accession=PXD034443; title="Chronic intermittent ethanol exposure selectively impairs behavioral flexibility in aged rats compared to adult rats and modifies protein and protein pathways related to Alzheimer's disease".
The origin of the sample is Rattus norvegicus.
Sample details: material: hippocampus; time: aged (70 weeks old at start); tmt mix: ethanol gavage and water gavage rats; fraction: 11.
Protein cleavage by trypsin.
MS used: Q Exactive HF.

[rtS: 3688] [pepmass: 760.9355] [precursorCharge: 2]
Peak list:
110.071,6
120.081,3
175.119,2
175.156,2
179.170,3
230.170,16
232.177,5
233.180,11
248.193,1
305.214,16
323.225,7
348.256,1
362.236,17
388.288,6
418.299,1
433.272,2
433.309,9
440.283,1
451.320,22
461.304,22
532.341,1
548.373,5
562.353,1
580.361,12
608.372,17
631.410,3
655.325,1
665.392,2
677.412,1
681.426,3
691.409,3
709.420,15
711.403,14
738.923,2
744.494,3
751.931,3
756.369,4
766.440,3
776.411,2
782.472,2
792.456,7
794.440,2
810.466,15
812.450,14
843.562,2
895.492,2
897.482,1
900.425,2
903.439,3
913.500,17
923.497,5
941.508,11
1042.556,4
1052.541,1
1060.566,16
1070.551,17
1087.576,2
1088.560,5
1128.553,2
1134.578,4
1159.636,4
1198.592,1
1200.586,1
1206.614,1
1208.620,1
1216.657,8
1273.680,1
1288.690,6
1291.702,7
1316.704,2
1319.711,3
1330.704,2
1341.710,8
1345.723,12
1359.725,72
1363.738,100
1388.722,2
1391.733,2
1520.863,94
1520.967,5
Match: [TMTpro]-GVFTTMEK[TMTpro]
Conf.: 0.99
Mods: a TMTpro tag on the N-terminus and a TMTpro tag on K8
Formula: C56[13C]14H115N11[15N]4O19S
Calculated monoisotopic mass: 1519.8565 Da
Precursor error: -0.1 ppm
Share of listed intensity explained: 51%
Bond coverage: 7 of 7
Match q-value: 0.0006
Precursor neutral mass: 1519.856 Da
Termini: one end was not made by the enzyme
Order not fixed by the main ion series: none
Fragment assignments:
y(1): 451.320
y(2): 580.361
y(3): 711.403
y(4): 812.450
y(5): 913.500
y(6): 1060.566
y(7): 1159.636
b(1): 362.236
b(2): 461.304
b(3): 608.372
b(4): 709.420
b(5): 810.466
b(6): 941.508
b(7): 1070.551
y(2)-18: 562.353
y(4)-18: 794.440
y(5)-18: 895.492
y(6)-18: 1042.556
b(4)-18: 691.409
b(5)-18: 792.456
b(6)-18: 923.497
b(7)-18: 1052.541
a(2): 433.309
a(4): 681.426
a(5): 782.472
prec-18^2+: 751.931
prec: 1520.863
Imm-F: 120.081
cleaved tag: 305.214